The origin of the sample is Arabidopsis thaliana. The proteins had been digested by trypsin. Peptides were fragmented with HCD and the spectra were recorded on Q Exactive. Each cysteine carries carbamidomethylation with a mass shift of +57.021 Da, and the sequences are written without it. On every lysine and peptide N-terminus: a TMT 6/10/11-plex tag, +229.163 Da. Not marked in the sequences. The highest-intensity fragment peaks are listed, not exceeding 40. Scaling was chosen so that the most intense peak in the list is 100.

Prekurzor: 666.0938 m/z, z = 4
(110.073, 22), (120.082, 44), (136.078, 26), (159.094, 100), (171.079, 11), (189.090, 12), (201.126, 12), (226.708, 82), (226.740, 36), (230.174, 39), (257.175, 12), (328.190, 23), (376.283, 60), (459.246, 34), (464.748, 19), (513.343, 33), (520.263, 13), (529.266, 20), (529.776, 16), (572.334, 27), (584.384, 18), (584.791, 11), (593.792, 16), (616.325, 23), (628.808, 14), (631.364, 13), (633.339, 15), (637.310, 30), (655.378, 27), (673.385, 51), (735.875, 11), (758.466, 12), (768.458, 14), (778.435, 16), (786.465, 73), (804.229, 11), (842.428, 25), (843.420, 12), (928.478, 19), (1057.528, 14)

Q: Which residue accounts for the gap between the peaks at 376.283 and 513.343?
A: Gap: 137.060 | Match: histidine (H) | Residue mass: 137.059

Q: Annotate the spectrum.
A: 376.283 (y1); 513.343 (y2); 257.175 (y2++); 584.384 (y3); 928.478 (y7); 464.748 (y7++); 1057.528 (y8); 529.266 (y8++); 593.792 (y9++); 637.310 (y10++); 459.246 (b2); 572.334 (b3); 673.385 (b4); 786.465 (b5); 520.263 (y8-H2O++); 584.791 (y9-H2O++); 655.378 (b4-H2O); 768.458 (b5-H2O); 758.466 (a5); 171.079 (internal-TS-H2O); 189.090 (internal-TS); 201.126 (internal-IS); 110.073 (H immonium); 159.094 (W immonium); 230.174 (cleaved tag); 529.776 (y8++ isotope)

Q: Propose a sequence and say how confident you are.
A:
* DNLTLWTSDISEEGGDDAHK [99%]

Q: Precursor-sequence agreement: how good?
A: Using the theoretical m/z of 666.0816, one obtains an error of +18.4 ppm.

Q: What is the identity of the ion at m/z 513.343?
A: The ion at m/z 513.343 is y2, corresponding to the last 2 residues (HK), charge 1+.

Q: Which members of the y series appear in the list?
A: y1, y2, y3, y7, y8, y9 and y10.